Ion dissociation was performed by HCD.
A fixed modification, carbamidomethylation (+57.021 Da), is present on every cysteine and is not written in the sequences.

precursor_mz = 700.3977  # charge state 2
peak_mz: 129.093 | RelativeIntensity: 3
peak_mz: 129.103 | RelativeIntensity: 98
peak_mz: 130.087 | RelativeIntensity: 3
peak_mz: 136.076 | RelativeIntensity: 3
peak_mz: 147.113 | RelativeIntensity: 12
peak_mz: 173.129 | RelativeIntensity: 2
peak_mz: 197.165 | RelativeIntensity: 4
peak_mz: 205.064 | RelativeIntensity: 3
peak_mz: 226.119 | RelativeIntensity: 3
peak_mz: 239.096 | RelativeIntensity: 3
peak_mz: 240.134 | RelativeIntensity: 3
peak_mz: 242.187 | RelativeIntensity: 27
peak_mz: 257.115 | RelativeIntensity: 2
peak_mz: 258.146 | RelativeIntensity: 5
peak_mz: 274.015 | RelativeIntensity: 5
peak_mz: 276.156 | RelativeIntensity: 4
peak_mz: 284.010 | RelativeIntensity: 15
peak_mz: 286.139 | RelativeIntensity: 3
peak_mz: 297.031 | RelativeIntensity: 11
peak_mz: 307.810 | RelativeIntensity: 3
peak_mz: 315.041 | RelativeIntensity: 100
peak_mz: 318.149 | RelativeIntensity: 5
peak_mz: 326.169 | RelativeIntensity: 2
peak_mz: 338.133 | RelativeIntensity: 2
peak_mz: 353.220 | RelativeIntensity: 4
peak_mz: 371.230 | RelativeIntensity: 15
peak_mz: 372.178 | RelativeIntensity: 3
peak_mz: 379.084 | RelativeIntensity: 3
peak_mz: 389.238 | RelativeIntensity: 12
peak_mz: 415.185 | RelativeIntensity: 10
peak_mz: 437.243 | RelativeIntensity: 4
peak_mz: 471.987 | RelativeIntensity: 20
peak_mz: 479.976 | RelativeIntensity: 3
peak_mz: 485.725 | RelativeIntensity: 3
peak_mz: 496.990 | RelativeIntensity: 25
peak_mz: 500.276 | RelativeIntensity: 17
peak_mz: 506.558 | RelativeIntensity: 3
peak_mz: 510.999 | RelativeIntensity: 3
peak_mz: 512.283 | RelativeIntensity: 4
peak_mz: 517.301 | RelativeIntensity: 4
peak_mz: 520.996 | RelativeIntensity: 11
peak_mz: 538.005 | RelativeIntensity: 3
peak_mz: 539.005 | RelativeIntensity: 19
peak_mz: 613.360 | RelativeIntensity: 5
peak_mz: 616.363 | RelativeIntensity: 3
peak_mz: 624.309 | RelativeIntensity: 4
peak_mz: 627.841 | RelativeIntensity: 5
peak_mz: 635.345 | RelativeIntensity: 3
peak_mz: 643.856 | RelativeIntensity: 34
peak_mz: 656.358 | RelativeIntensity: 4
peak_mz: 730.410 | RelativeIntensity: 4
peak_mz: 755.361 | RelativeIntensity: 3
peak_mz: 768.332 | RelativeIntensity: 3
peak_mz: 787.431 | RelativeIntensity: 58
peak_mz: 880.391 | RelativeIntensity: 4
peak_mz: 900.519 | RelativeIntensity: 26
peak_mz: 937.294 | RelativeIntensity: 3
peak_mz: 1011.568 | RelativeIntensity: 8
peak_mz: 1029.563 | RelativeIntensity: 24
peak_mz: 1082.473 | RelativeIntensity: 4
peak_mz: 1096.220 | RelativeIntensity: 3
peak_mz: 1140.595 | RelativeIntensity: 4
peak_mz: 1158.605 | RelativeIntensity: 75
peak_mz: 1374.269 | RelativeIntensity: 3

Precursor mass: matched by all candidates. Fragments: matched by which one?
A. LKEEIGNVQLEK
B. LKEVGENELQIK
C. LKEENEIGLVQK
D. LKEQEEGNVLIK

Best fit: A
A count of matched b and y ions gives 15 for A, 9 for B, 9 for C and 7 for D.

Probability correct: 99%
What each peak is: {"129.103": "y1-H2O", "1158.605": "y10", "787.431": "y7", "643.856": "y11 2+", "242.187": "b2", "900.519": "y8", "1029.563": "y9", "500.276": "b4", "371.230": "b3", "147.113": "y1", "389.238": "y3", "613.360": "b5", "258.146": "y2-H2O", "730.410": "y6", "276.156": "y2", "517.301": "y4", "1140.595": "y10-H2O", "353.220": "b3-H2O", "130.087": "y1-NH3", "616.363": "y5", "372.178": "int(EEI)", "635.345": "y11-NH3 2+"}